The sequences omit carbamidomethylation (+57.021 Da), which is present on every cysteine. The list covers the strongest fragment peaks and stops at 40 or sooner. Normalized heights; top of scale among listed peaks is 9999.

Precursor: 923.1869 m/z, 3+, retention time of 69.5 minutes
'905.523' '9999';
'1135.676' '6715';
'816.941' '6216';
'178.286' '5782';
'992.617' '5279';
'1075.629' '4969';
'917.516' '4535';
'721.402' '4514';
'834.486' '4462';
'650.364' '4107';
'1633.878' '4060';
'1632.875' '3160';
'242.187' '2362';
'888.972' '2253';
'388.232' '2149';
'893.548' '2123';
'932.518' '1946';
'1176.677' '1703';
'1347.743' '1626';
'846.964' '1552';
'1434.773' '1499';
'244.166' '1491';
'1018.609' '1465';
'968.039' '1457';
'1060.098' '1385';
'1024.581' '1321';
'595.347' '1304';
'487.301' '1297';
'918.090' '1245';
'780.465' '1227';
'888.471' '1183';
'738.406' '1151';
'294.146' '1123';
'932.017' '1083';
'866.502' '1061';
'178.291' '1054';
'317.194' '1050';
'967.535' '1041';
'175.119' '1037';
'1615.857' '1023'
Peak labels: 175.119 (y(1)); 242.187 (a(3)); 317.194 (y(3)); 388.232 (y(4)); 487.301 (y(5)); 595.347 (int. PGVELV); 650.364 (y(6)); 721.402 (y(7)); 780.465 (b(8)); 816.941 (y(17)++); 834.486 (y(8)); 846.964 (b(17)++); 888.471 (y(18)++); 888.972 (y(18)++ M+1); 893.548 (b(9)); 905.523 (y(9)); 917.516 (precursor-NH3+++); 932.017 (b(19)++); 932.518 (b(19)++ M+1); 967.535 (b(20)++); 968.039 (b(20)++ M+1); 992.617 (b(10)); 1018.609 (y(10)); 1075.629 (y(11)); 1135.676 (b(11)); 1176.677 (y(12)); 1347.743 (y(14)); 1434.773 (y(15)); 1615.857 (y(17)-NH3); 1632.875 (y(17)); 1633.878 (y(17) M+1)
Matches:
1. GVLKPGVELVE[Methyl]PTSGNTGIALAYVAAAR (0.90)
PTMs: methylation on E11 | Elemental formula: C124H207N33O38 | Precursor mass error: +3.9 ppm | Explained intensity: 85% | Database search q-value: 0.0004 | Protein's organism: Escherichia coli | Residues the ladder does not order: G1-E8, P12-T13, G15-N16

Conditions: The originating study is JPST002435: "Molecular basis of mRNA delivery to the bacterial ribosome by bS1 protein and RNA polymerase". The sample was sourced from Escherichia coli. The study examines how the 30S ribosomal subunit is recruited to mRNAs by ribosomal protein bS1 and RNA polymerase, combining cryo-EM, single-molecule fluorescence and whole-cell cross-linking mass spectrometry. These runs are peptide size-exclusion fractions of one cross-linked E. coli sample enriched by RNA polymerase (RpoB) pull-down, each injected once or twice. Recorded for this sample: fraction: peptide SEC fraction 7. The proteins were cleaved with trypsin. Precursors were fragmented using HCD; instrument: Orbitrap Fusion Lumos.